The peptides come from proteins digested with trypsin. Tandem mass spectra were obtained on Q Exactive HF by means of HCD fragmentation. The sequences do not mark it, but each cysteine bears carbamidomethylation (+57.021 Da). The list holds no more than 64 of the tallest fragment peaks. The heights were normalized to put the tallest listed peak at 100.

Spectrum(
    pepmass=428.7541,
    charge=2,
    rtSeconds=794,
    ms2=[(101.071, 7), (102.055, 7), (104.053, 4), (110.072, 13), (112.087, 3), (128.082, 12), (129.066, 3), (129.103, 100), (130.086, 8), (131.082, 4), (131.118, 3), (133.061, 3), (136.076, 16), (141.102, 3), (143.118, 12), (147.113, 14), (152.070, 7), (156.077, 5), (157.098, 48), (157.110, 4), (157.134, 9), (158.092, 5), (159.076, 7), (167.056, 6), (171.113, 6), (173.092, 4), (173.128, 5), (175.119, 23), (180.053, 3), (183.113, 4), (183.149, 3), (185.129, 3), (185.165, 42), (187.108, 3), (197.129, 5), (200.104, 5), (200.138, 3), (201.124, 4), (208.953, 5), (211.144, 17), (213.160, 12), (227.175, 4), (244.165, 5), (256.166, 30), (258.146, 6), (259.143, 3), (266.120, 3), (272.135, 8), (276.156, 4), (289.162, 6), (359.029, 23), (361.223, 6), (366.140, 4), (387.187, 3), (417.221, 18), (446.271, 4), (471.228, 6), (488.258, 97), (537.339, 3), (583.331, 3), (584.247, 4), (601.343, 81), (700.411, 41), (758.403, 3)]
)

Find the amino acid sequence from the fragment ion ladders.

Precursor neutral mass is 855.494 Da (m/z 428.7541, charge state 2+).

y series from the C-terminal end, starting value H2O + H+ (19.018):
y1 175.119: +156.101 = R
y2 289.162: +114.043 = N
y3 417.221: +128.059 = Q
y4 488.258: +71.037 = A
y5 601.343: +113.085 = L/I
y6 700.411: +99.068 = V
Last y -> MH+ (whole peptide): 156.09 = a gap, perhaps R, or G + V

The b-ion series, read from the N-terminus, with a start of 1.007 (one proton):
b 157.098: +156.091 = a gap, perhaps R, or G + V
b 256.166: +99.068 = V

What the steps support is {156.091}VLAQNR; they leave the rest open. Leu and Ile weigh the same, so both are written L.

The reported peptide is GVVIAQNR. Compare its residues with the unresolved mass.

156.091: GV, 156.090 by calculation
The whole peptide comes to 855.493 Da, against 855.494 measured.

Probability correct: 99%
Peaks accounted for: 101.07 (imm Q), 112.09 (imm R-NH3), 129.10 (a2+), 157.10 (b2+), 157.11 (y1-H2O+), 157.13 (int(IA-CO)), 158.09 (y1-NH3+), 175.12 (y1+), 185.13 (int(IA)), 185.17 (int(VI-CO)), 200.10 (int(AQ)), 213.16 (int(VI)), 256.17 (b3+), 272.14 (y2-NH3+), 289.16 (y2+), 417.22 (y3+), 471.23 (y4-NH3+), 488.26 (y4+), 601.34 (y5+), 700.41 (y6+)